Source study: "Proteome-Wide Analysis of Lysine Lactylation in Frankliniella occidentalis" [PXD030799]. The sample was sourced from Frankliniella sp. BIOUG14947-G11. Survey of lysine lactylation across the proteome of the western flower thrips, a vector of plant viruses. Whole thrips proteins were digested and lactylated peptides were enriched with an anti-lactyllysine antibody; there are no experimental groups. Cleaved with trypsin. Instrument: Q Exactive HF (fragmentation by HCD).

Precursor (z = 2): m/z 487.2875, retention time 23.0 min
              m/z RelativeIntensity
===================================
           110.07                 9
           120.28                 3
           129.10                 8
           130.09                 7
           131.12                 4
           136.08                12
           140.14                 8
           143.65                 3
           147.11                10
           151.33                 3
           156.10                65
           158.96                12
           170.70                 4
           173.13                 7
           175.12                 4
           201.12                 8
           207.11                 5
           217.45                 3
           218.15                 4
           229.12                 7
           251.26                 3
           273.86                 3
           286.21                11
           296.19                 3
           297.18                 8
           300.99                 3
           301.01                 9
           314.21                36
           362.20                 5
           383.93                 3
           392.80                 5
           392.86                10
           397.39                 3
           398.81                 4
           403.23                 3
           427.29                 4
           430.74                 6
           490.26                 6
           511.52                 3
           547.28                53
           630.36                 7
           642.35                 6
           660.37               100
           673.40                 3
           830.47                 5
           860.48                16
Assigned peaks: 147.11 [y1 +K]; 218.15 [y2 +A]; 362.20 [y4 +GS]; 490.26 [y6 +GA]; 547.28 [y7 +G]; 660.37 [y8 +L]; 860.48 [y9 +K[Lactyl]]; 430.74 [y9^2+]; 314.21 [b2 +LK[Lactyl]]; 427.29 [b3 +L]; 129.10 [y1-H2O]; 130.09 [y1-NH3]; 201.12 [y2-NH3]; 642.35 [y8-H2O]; 296.19 [b2-H2O]; 297.18 [b2-NH3]; 286.21 [a2]
Match: LK[Lactyl]LGGAGSAK, probability 90%
Modifications: lactylation on K2
Molecular formula: C42H76N12O14
Monoisotopic mass: 972.5604 Da
Share of listed intensity explained: 58%
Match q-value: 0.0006
Protein: Dihydrolipoyllysine-residue succinyltransferase component of 2-oxoglutarate dehydrogenase complex, mitochondrial (LOC113213820, A0A6J1T5C4)
Observed mass: 972.560 Da